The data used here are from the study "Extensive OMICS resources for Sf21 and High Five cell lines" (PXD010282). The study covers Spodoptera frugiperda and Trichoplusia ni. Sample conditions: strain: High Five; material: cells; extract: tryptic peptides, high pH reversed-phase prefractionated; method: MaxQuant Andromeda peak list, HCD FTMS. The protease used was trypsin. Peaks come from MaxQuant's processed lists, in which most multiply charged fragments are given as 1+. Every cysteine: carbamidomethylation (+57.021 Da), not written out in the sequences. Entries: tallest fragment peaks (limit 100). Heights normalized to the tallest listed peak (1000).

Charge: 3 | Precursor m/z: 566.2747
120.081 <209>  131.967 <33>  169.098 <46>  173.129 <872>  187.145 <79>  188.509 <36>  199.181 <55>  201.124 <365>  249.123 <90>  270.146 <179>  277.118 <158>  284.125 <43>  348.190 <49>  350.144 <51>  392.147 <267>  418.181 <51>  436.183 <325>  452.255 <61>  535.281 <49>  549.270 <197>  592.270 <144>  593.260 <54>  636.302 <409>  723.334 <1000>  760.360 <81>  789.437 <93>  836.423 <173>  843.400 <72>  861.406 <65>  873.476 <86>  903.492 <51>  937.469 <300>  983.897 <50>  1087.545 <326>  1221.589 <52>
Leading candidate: SLFEDPATLSSICEK 99%
Modifications: only the fixed ones | Molecular formula: C73H117N17O27S | Monoisotopic mass: 1695.8026 Da | Mass error: -0.2 ppm | Explained intensity: 88% | Measured neutral mass: 1695.802 Da
Annotation: [(120.081, "Imm-F"), (169.098, "int. PA"), (173.129, "a2+"), (201.124, "b2+"), (249.123, "int. FE-CO"), (270.146, "int. PAT"), (277.118, "int. FE"), (284.125, "int. DPA"), (348.190, "b3+"), (392.147, "int. FED"), (418.181, "y3-H2O+"), (436.183, "y3+"), (549.270, "y4+"), (592.270, "b5+"), (636.302, "y5+"), (723.334, "y6+"), (760.360, "b7+"), (836.423, "y7+"), (843.400, "b8-H2O+"), (861.406, "b8+"), (937.469, "y8+"), (1087.545, "y10-H2O+")]